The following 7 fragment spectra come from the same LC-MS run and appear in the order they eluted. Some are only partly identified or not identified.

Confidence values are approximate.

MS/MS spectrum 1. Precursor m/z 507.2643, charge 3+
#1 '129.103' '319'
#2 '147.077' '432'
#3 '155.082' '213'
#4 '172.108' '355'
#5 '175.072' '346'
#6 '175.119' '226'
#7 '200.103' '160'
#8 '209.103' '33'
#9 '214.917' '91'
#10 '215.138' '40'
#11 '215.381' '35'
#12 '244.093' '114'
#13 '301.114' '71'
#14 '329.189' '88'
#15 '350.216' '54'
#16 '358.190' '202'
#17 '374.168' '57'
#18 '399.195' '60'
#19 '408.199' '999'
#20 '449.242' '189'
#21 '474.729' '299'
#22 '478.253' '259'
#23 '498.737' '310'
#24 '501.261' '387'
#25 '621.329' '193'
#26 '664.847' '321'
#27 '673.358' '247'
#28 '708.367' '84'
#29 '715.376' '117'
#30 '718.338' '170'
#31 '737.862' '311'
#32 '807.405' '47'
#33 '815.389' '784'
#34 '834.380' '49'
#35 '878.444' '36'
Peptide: no reliable match
Observed mass: 1518.771 Da

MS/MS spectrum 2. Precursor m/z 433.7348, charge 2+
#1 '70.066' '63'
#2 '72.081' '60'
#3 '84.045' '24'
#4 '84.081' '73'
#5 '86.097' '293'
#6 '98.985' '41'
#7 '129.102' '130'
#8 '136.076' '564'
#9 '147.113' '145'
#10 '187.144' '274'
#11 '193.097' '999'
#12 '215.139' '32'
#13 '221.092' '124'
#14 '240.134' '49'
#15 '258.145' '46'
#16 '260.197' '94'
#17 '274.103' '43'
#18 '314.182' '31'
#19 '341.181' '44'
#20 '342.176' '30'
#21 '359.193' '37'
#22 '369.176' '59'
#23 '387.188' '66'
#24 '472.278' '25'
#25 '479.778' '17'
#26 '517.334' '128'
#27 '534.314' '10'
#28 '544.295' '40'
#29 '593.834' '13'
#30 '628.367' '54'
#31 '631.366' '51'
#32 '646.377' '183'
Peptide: GYEGSLIK
Posterior probability: 75%
Lower-ranked matches: anything else (prob. 25%)
Observed mass: 865.455 Da
Peak labels:
y1	147.113
y2	260.197
y5	517.334
y6	646.377
b2	221.092
y1-H2O	129.102
y6-H2O	628.367
a2	193.097
int. GSL-H2O	240.134
int. GSL	258.145
int. EGS	274.103
int. EGSL	387.188
imm. E-H2O	84.045
imm. K-NH3	84.081
imm. L/I	86.097
imm. Y	136.076

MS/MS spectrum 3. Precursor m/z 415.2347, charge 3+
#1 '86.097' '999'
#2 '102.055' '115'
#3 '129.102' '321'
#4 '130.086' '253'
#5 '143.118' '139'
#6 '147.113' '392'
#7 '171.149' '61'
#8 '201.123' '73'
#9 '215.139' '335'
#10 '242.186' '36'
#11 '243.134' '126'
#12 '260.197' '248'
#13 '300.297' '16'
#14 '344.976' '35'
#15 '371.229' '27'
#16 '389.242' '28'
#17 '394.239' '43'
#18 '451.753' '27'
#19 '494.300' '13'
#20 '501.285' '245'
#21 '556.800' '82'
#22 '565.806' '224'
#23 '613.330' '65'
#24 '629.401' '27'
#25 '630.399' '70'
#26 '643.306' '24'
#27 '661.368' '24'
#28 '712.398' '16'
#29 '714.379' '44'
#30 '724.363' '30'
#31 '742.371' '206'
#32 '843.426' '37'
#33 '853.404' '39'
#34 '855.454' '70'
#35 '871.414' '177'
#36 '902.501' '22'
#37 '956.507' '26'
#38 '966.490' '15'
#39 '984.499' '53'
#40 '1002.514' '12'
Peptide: LEVDRLEELK
Posterior probability: 99%
Taxon: Mus musculus | Observed mass: 1242.682 Da
Peak labels:
y1	147.113
y2	260.197
y3	389.242
y6++	394.239
y7	902.501
y7++	451.753
y8++	501.285
y9++	565.806
b2	243.134
b5	613.330
b7	855.454
b8	984.499
y1-H2O	129.102
y1-NH3	130.086
y2-H2O	242.186
y3-H2O	371.229
y9-H2O++	556.800
b8-H2O	966.490
a2	215.139
a8	956.507
imm. L/I	86.097
imm. E	102.055

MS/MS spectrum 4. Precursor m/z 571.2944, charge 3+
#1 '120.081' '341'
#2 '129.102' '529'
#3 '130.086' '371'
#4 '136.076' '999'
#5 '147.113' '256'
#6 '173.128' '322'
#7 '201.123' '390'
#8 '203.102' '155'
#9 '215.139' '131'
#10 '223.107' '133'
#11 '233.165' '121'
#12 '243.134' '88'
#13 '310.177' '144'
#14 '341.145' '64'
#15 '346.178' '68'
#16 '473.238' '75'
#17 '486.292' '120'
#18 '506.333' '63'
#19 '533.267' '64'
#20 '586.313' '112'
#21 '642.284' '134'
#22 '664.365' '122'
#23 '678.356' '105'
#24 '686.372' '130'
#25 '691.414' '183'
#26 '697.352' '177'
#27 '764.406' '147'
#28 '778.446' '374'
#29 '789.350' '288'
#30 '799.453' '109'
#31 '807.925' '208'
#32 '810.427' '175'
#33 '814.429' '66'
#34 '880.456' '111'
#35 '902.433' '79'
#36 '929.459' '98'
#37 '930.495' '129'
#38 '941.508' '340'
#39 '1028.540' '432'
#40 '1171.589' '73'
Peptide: DLKPENLLFDENHK
Posterior probability: 90%
Taxon: Mus musculus | Observed mass: 1710.861 Da
Peak labels:
y1	147.113
y5	642.284
y6	789.350
y7	902.433
b6	697.352
b7	810.427
y1-H2O	129.102
y1-NH3	130.086
a2	201.123
int. PEN	341.145
imm. F	120.081

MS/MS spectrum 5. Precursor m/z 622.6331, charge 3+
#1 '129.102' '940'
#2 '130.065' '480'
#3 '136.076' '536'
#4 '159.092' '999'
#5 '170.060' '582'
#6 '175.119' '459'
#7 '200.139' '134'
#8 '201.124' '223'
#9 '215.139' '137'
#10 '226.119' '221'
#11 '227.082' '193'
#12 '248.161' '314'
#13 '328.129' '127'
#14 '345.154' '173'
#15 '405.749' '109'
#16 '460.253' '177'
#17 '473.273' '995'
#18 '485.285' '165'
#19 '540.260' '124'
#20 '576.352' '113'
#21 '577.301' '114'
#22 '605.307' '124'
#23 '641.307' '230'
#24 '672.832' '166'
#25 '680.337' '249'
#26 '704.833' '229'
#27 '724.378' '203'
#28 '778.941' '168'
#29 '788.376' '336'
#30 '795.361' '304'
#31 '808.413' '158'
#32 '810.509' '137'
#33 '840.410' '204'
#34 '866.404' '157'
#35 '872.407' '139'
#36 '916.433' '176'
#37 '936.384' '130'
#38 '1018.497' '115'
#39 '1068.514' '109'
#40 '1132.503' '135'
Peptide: WGTLTDCVVM[Oxidation]RDPQTK
Posterior probability: 90%
Observed mass: 1864.877 Da
Peak labels:
y2	248.161
y4	473.273
y12++	704.833
y15++	840.410
b3	345.154
y1-H2O	129.102
y12-CH4SO++	672.832
y15-CH4SO++	808.413
imm. W	159.092

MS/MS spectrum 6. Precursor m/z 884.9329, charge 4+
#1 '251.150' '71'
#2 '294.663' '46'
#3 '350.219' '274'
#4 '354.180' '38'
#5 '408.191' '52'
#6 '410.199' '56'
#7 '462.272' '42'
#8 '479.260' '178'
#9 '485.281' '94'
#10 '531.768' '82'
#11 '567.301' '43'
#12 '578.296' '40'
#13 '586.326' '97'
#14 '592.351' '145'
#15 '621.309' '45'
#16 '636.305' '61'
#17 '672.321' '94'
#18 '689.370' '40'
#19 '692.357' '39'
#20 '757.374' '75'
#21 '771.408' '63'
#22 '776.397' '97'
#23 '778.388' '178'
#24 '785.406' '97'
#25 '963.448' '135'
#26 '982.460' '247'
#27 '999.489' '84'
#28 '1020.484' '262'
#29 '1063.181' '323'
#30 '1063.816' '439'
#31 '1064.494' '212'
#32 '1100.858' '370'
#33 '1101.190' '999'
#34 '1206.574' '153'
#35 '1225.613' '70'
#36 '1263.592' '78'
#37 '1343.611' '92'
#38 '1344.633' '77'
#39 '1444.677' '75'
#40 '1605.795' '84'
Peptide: VHIEIGPDGRVTGEADVEFATHEEAVAAMSKDR
Posterior probability: 90%
Taxon: Mus musculus | Observed mass: 3535.702 Da
Peak labels:
y5	636.305
y6++	354.180
y7	778.388
y11	1206.574
y12	1343.611
y12++	672.321
y13	1444.677
y27+++	963.448
y28+++	982.460
y30+++	1063.181
y31+++	1100.858
b3	350.219
b4	479.260
b5	592.351
int. HI	251.150
y31+++ isotope	1101.190

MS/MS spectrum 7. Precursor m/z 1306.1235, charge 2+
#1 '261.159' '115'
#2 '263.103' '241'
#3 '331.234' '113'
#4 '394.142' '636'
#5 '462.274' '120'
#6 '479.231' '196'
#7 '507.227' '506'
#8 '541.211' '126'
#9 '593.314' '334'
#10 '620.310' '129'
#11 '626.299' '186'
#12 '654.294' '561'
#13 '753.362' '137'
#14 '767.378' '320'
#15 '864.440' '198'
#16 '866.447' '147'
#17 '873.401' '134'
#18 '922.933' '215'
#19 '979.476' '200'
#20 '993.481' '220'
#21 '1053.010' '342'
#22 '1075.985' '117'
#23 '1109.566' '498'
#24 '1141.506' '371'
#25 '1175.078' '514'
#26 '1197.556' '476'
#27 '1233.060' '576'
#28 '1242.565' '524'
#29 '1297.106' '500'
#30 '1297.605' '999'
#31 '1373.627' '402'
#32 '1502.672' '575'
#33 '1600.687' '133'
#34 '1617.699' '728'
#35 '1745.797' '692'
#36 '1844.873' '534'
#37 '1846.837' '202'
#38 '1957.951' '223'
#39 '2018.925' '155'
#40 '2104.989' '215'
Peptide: FDMIFIVKDEHNEERDMMLAK
Posterior probability: 99%
Taxon: Mus musculus | Observed mass: 2610.232 Da
Peak labels:
y3	331.234
y4	462.274
y5	593.314
y7	864.440
y8	993.481
y11	1373.627
y12	1502.672
y13	1617.699
y14	1745.797
y14++	873.401
y15	1844.873
y15++	922.933
y16	1957.951
y16++	979.476
y17++	1053.010
y19++	1175.078
b2	263.103
b3	394.142
b4	507.227
b5	654.294
b6	767.378
b7	866.447
b9	1109.566
b16	2018.925
b19++	1197.556
b20++	1233.060
a4	479.231
a5	626.299
precursor-H2O++	1297.106
precursor-NH3++	1297.605
int. IF	261.159

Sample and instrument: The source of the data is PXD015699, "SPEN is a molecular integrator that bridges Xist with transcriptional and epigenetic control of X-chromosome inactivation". Organism: Mus musculus. The sample: material: nuclear extract; extract: GFP-trap immunoprecipitate. Digestion was done with trypsin. Which instrument and fragmentation? Q Exactive HF-X and HCD.